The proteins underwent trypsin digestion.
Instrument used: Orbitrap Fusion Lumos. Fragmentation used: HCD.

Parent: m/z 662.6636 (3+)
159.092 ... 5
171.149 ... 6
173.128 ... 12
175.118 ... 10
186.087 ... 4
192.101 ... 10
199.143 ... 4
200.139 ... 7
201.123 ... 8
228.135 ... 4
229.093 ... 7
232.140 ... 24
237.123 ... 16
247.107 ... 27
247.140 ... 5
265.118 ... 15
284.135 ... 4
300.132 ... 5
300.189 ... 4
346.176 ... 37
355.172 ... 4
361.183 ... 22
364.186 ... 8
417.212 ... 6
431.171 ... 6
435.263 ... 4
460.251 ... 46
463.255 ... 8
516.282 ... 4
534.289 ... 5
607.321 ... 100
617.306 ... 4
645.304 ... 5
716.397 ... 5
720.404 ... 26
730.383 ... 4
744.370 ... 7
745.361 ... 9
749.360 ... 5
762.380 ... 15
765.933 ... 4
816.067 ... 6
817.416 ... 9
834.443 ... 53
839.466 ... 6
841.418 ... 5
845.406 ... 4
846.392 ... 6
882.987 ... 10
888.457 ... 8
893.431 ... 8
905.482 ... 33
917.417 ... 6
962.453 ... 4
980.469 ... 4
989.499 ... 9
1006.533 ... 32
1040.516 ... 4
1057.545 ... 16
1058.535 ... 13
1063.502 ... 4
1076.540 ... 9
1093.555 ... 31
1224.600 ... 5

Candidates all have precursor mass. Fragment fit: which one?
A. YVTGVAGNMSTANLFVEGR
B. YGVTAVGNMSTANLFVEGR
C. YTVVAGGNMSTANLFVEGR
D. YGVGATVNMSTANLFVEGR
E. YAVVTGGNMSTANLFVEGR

C. The b and y ion matches total 15 for A, 14 for B, 17 for C, 14 for D and 15 for E.

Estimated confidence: near certain
Annotated peaks:
171.15 → internal-VV-28
173.13 → internal-TV-28
175.12 → y1
186.09 → internal-AN
199.14 → internal-VV
200.14 → internal-NL-28
201.12 → internal-TV
228.14 → internal-NL
229.09 → internal-GGN
232.14 → y2
237.12 → a2
247.11 → b2-18
265.12 → b2
300.13 → internal-AGGN
300.19 → internal-TVV
346.18 → b3-18
361.18 → y3
364.19 → b3
460.25 → y4
463.26 → b4
516.28 → b5-18
534.29 → b5
607.32 → y5
720.40 → y6
744.37 → b8-18
745.36 → b8-17
762.38 → b8
817.42 → y7-17
834.44 → y7
888.46 → y8-17
893.43 → b9
905.48 → y8
989.50 → y9-17
1006.53 → y9
1063.50 → b11-18
1076.54 → y10-17
1093.56 → y10
1224.60 → y11